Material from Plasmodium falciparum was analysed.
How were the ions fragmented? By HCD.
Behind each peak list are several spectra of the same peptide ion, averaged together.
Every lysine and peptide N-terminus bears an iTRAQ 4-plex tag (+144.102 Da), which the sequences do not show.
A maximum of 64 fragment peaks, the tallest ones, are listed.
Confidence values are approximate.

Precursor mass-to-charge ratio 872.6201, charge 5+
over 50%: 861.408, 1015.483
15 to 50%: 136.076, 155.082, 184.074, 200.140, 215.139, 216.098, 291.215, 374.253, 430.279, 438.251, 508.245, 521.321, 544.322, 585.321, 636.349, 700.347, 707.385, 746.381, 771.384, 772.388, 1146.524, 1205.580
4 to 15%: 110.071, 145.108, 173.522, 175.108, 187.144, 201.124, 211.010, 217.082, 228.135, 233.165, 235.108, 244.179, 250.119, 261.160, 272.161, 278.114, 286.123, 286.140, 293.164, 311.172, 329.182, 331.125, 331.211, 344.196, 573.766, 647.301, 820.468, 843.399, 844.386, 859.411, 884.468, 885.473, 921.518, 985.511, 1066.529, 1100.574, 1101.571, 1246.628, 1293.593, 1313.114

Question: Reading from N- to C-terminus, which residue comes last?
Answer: That is lysine (K).

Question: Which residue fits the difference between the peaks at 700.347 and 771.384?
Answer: With a residue mass of 71.037, alanine (A) matches the gap of 71.037.

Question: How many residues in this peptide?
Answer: It contains 35 residues.

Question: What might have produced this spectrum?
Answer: VSVNSDDPGMFLTNITDNYEELYTHLNFTLADFM[Oxidation]K
How sure: 99%
Other possibilities: none

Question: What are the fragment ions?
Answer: 291.215 [y1]; 438.251 [y2]; 585.321 [y3]; 293.164 [y3^2]; 700.347 [y4]; 771.384 [y5]; 884.468 [y6]; 985.511 [y7]; 1246.628 [y9]; 1066.529 [y16^2]; 1313.114 [y20^2]; 244.179 [b1]; 331.211 [b2]; 430.279 [b3]; 544.322 [b4]; 746.381 [b6]; 861.408 [b7]; 1015.483 [b9]; 1146.524 [b10]; 1293.593 [b11]; 374.253 [y2-CH4SO]; 521.321 [y3-CH4SO]; 261.160 [y3-CH4SO^2]; 636.349 [y4-CH4SO]; 707.385 [y5-CH4SO]; 820.468 [y6-CH4SO]; 921.518 [y7-CH4SO]; 843.399 [b7-H2O]; 844.386 [b7-NH3]; 155.082 [int PG]; 187.144 [int LT-CO]; 200.140 [int NI-CO]; 215.139 [int LT]; 216.098 [int TN]; 217.082 [int TD]; 228.135 [int NI]; 250.119 [int NY-CO]; 278.114 [int NY]; 286.123 [int PGM]; 311.172 [int LTN-H2O]; 329.182 [int LTN]; 331.125 [int TDN]; 110.071 [imm. H]; 136.076 [imm. Y]; 145.108 [cleaved tag]

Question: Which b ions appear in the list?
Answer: b1, b2, b3, b4, b6, b7, b9, b10 and b11.

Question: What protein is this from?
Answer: Adenosine deaminase (ADA, Q8IJA9), residues 309 to 343.